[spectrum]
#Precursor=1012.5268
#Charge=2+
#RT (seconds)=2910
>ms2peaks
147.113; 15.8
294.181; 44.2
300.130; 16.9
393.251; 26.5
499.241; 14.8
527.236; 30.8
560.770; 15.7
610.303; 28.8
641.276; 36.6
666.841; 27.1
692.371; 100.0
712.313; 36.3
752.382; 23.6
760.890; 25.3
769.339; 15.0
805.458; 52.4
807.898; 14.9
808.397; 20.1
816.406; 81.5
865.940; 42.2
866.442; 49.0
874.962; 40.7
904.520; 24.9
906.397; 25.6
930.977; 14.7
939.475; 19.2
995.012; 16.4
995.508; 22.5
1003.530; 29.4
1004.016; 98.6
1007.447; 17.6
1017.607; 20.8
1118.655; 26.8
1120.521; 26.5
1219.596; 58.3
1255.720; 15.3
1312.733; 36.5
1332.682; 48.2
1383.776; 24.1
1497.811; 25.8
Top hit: FQGGHNAGHTLVIGNQVFK
Est. probability: 99%
Molecular formula: C91H138N28O25 | Calculated mass: 2023.0388 Da | Explained intensity: 94% | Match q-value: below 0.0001 | Protein: Adenylosuccinate synthetase (purA, A1AZM1) | Neutral mass: 2023.039 Da | Order taken from the database: F1-Q2, G3-H5, G14-N15
Fragment assignments: 147.11 y1, 294.18 y2, 300.13 int GNQ, 393.25 y3, 499.24 a5, 527.24 b5, 560.77 b11++, 610.30 b12++, 641.28 b6, 666.84 b13++, 692.37 y6, 712.31 b7, 752.38 b15++, 769.34 b8, 805.46 y7, 807.90 b16-NH3++, 808.40 b16-NH3++ isotope, 816.41 b16++, 865.94 b17++, 866.44 y17-NH3++, 874.96 y17++, 904.52 y8, 906.40 b9, 939.48 b18++, 1003.53 precursor-H2O++, 1004.02 precursor-NH3++, 1007.45 b10, 1017.61 y9, 1118.66 y10, 1120.52 b11, 1219.60 b12, 1255.72 y11, 1312.73 y12, 1332.68 b13, 1383.78 y13, 1497.81 y14

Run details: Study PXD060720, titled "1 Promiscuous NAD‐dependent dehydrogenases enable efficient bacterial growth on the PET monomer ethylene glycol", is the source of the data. Sample organism: Paracoccus denitrificans SD1. Experimental condition: material: cells. Protein cleavage by trypsin. The instrument in this experiment was Orbitrap Exploris 480; ions were fragmented by HCD.